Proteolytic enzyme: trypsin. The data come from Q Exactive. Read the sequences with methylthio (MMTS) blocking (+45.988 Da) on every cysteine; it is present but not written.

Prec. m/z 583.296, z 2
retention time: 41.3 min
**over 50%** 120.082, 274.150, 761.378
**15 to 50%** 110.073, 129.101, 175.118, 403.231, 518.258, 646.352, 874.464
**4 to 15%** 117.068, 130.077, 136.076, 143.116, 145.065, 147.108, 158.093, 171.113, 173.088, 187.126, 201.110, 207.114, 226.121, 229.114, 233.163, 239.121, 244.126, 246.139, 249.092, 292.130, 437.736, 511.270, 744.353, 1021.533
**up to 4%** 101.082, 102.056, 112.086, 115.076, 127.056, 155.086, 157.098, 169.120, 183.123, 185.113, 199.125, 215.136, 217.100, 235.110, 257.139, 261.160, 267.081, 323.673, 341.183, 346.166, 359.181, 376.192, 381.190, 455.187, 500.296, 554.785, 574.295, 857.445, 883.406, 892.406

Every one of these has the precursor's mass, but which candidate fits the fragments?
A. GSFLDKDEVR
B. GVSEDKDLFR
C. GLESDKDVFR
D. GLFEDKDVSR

Chosen: A (GSFLDKDEVR).

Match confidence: 99%
Matched peaks:
102.056 → immonium E
112.086 → immonium R-NH3
117.068 → a(2)
120.082 → immonium F
158.093 → y(1)-NH3
175.118 → y(1)
207.114 → internal SF-CO
233.163 → internal FL-CO
235.110 → internal SF
261.160 → internal FL
292.130 → b(3)
381.190 → y(6)^2+
403.231 → y(3)
437.736 → y(7)^2+
511.270 → y(8)^2+
518.258 → y(4)
554.785 → y(9)^2+
574.295 → prec-H2O^2+
646.352 → y(5)
744.353 → y(6)-NH3
761.378 → y(6)
857.445 → y(7)-NH3
874.464 → y(7)
892.406 → b(8)
1021.533 → y(8)